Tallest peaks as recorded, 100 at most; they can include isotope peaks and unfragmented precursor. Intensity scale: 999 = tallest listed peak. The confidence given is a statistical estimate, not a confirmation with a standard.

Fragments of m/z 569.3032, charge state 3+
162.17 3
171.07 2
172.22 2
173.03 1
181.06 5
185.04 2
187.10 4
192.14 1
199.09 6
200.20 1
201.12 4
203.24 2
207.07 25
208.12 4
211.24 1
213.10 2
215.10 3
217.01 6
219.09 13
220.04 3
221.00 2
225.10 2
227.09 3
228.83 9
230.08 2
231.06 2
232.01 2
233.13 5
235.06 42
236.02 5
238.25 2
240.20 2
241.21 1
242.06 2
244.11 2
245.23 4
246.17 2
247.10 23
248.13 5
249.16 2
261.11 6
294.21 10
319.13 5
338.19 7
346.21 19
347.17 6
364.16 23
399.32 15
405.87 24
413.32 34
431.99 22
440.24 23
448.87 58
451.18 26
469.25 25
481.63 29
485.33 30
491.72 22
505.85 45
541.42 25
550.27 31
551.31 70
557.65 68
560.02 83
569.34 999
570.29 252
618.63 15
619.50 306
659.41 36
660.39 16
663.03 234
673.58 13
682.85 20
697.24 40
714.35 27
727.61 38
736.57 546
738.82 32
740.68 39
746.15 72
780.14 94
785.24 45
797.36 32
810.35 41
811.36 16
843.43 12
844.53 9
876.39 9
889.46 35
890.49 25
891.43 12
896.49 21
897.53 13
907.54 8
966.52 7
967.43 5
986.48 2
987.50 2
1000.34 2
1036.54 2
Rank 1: FSFSPEPTLEDIR[Label:13C(6)]R[Label:13C(6)], high
Chemical formula: C64[13C]12H116N20O24
Precursor mass error: +0.2 ppm
Explained intensity: 35%
Bonds covered: 4 of 13
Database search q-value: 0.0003
Stretches of unproven order: P5-R14
Matched peaks: 207.07 [a2] | 235.06 [b2] | 364.16 [b3-18] | 448.87 [y7-18^2] | 451.18 [b4-18] | 469.25 [b4] | 619.50 [y10^2] | 663.03 [y11^2] | 736.57 [y12^2] | 780.14 [y13^2]

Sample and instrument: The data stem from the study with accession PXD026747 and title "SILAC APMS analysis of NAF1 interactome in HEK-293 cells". Organism(s): Homo sapiens. Sample conditions: strain: Flp-In T-REx 293; material: cells; time: 3 h induction. The proteins had been digested by trypsin. Measurements were performed with LTQ Orbitrap Elite as the instrument. MS2 resolution: low (0.5 m/z tolerance).